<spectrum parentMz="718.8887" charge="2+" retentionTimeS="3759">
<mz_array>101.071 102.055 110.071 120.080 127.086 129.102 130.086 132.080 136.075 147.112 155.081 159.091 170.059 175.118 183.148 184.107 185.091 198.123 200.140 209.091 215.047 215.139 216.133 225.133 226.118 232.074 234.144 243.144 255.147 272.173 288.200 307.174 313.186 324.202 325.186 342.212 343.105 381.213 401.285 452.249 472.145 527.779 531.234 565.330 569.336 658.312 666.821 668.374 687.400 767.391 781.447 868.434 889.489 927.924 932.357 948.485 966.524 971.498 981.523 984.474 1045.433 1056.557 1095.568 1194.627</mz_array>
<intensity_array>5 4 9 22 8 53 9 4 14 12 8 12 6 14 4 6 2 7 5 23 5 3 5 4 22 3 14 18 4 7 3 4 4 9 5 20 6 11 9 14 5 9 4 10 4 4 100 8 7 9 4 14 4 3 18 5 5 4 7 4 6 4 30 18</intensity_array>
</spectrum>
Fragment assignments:
  147.11 y1 +K
  234.14 y2 +S
  381.21 y3 +F
  452.25 y4 +A
  565.33 y5 +I
  767.39 y7 +SD
  868.43 y8 +T
  981.52 y9 +L
  1095.57 y10 +N
  1194.63 y11 +V
  243.14 b2 +NK
  342.21 b3 +V
  569.34 b5 +NL
  1056.56 b10
  129.10 y1-18
  130.09 y1-17
  216.13 y2-18
  225.13 b2-18
  226.12 b2-17
  324.20 b3-18
  325.19 b3-17
  120.08 immonium F
Possible peptides: {"NKVNLTSDIAFSK": 0.99}
Molecular formula: C63H105N17O21 | Bond coverage: 10 of 12 | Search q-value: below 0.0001 | Protein: Large ribosomal subunit protein eL22 (MEDL_2875, A0A8S3PTP6) | Protein positions: 149-161 | Organism: Mytilus edulis | Neutral mass: 1435.763 Da | Residues whose order the peaks leave open: N1-K2, S7-D8

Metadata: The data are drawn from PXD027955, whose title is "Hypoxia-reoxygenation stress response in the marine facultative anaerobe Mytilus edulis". The sample comes from Mytilus edulis. Sample conditions: material: digestive gland mitochondria; extract: phosphoprotein enrichment; treatment: hypoxia-reoxygenation (10 min anoxia, 15 min reoxygenation). Digestion: trypsin. MS used: Q Exactive.